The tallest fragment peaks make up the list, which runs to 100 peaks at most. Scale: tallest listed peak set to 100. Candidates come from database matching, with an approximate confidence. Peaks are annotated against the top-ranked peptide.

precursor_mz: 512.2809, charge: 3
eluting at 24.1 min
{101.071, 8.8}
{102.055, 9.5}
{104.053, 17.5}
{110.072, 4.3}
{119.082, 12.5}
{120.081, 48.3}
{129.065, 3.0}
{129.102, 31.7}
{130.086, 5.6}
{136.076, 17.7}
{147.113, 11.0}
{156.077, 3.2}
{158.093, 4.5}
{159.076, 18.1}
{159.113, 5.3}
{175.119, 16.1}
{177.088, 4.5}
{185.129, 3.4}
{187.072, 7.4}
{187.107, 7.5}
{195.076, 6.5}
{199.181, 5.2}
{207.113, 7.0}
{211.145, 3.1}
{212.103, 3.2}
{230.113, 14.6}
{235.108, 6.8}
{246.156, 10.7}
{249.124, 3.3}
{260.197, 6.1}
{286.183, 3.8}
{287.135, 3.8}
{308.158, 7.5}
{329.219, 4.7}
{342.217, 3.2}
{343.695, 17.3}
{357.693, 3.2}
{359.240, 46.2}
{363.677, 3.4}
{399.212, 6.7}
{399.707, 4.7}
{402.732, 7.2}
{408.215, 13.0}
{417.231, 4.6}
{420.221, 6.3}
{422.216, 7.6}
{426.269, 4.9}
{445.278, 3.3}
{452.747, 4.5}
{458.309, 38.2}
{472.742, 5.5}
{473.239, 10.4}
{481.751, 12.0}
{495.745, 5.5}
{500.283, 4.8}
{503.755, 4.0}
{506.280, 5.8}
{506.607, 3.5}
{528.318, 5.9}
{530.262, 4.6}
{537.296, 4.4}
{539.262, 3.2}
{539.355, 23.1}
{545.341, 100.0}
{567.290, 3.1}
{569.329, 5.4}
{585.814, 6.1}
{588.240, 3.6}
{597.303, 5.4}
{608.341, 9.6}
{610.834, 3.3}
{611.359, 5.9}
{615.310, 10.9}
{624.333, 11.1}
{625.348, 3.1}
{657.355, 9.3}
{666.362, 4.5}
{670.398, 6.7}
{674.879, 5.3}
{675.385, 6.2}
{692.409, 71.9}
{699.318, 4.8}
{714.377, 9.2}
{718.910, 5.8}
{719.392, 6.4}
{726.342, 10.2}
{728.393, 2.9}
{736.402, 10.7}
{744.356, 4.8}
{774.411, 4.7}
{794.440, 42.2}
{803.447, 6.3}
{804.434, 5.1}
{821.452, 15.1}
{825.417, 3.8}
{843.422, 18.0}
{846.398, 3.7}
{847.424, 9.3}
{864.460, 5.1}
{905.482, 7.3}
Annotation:
175.119	y1 +R
246.156	y2 +A
359.240	y3 +L
458.309	y4 +V
545.341	y5 +S
692.409	y6 +F
821.452	y7 +E
610.834	y11++
674.879	y12++ +K
187.072	b2 +DA
500.283	b5 +KKG
615.310	b6 +D
308.158	b6++
714.377	b7 +V
357.693	b7++
843.422	b8 +E
422.216	b8++
495.745	b9++ +F
539.262	b10++ +S
158.093	y1-NH3
342.217	y3-NH3
528.318	y5-NH3
675.385	y6-NH3
803.447	y7-H2O
597.303	b6-H2O
825.417	b8-H2O
530.262	b10-H2O++
159.076	a2
506.280	parent-H2O+++
506.607	parent-NH3+++
159.113	internal-SV-CO
185.129	internal-LA
187.107	internal-SV
207.113	internal-FS-CO
235.108	internal-FS
102.055	imm(E)
120.081	imm(F)
Suggested sequence: DAKKGDVEFSVLAR
Certainty: almost certain, 99%
PTMs: none | Calculated monoisotopic mass: 1533.8151 Da | Mass error: +3.8 ppm | Bonds covered: 11 of 13 | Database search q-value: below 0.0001 | From protein: Periplasmic chaperone PpiD (Celly_0796, F0RCF1) | Position in protein: 381-394 | Order not fixed by the main ion series: D1-A2, K4-G5

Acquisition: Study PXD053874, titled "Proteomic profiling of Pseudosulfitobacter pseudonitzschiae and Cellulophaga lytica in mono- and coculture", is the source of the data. The study's record names Cellulophaga lytica and Pseudosulfitobacter pseudonitzschiae. Conditions of this sample: material: cells from agar colonies; medium: RMAR agar (1.2% agar). The digest was prepared with trypsin. Which instrument and fragmentation? Orbitrap Exploris 480 and HCD.